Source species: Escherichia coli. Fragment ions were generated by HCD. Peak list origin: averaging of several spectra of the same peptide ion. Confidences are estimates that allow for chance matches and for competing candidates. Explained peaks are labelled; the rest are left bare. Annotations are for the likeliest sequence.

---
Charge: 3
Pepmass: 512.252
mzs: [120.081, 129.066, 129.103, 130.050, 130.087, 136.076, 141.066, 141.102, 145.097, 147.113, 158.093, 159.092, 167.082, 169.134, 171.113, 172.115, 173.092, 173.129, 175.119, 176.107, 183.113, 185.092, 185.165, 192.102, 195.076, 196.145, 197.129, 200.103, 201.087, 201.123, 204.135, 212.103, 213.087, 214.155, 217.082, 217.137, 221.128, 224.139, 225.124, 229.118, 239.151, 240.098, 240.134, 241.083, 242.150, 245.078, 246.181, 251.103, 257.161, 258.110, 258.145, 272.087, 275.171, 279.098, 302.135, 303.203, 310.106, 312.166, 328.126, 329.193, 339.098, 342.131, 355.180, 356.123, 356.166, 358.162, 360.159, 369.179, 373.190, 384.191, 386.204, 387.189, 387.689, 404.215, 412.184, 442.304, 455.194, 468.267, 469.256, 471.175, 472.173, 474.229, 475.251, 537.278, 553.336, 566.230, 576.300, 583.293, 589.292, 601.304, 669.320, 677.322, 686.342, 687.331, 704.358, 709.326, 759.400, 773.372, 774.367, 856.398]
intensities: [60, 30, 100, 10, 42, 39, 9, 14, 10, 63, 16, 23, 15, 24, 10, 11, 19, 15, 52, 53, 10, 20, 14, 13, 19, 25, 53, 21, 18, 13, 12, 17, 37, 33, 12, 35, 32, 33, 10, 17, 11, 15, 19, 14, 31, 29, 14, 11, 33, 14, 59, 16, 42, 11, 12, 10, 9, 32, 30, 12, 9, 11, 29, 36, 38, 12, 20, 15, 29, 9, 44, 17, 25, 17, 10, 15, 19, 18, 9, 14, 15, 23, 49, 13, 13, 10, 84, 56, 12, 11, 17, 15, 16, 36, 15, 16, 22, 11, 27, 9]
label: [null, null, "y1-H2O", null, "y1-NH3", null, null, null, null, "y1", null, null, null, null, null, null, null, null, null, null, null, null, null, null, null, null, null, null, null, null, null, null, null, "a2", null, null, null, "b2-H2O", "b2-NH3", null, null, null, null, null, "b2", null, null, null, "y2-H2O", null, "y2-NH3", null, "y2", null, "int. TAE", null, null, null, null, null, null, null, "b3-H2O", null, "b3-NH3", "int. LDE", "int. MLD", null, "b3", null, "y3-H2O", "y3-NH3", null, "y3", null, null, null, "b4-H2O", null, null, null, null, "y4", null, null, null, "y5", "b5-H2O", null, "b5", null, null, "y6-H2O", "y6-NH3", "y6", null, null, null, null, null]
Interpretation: QLMLDETQTAEQK
Match confidence: 99%
Also possible: -
Formula: C63H107N17O25S | Calculated mass: 1533.7345 Da | Cleavages seen: 9 of 12 | Residues whose order the peaks leave open: Q1-L2, L4-D5, E6-T7